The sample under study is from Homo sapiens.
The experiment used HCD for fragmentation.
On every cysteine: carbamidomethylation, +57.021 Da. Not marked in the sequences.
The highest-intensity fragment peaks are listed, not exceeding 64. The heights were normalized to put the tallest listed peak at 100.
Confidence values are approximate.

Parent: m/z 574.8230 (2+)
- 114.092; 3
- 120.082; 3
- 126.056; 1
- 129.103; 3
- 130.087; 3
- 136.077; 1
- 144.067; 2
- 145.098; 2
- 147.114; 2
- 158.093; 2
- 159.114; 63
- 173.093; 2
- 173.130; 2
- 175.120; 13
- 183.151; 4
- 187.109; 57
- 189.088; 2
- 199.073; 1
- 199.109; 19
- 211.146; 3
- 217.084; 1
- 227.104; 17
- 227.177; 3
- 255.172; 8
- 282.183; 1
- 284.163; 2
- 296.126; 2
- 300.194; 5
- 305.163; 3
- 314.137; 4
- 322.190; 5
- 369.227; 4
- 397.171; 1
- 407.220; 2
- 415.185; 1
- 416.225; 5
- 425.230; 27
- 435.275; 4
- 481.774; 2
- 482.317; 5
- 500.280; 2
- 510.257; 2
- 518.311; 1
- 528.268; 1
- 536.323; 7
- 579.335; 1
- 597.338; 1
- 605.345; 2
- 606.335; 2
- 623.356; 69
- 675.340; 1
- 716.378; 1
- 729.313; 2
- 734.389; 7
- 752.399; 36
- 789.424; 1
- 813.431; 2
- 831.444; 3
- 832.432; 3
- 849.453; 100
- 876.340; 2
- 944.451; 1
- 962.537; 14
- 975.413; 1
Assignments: 175.120 (y1); 322.190 (y2); 435.275 (y3); 536.323 (y4); 623.356 (y5); 752.399 (y6); 849.453 (y7); 425.230 (y7(2+)); 962.537 (y8); 481.774 (y8(2+)); 187.109 (b2); 300.194 (b3); 158.093 (y1-NH3); 305.163 (y2-NH3); 518.311 (y4-H2O); 605.345 (y5-H2O); 606.335 (y5-NH3); 734.389 (y6-H2O); 831.444 (y7-H2O); 832.432 (y7-NH3); 416.225 (y7-H2O(2+)); 282.183 (b3-H2O); 159.114 (a2); 183.151 (int LP-CO); 189.088 (int ST); 199.073 (int ES-H2O); 199.109 (int PE-CO); 211.146 (int LP); 217.084 (int ES); 227.104 (int PE); 296.126 (int PES-H2O); 314.137 (int PES); 415.185 (int PEST); 528.268 (int PESTL); 675.340 (int PESTLF); 120.082 (imm. F)
Putative peptide: SVLPESTLFR (confidence 99%)
Mods: none
Theoretical neutral mass: 1147.6237 Da
Precursor error: +6.7 ppm
Matched intensity: 89%
Bonds covered: 8 of 9
From protein: DNA replication ATP-dependent helicase/nuclease DNA2 (DNA2, P51530)
Protein positions: 552-561
Precursor neutral mass: 1147.631 Da
Order not fixed by the main ion series: S1-V2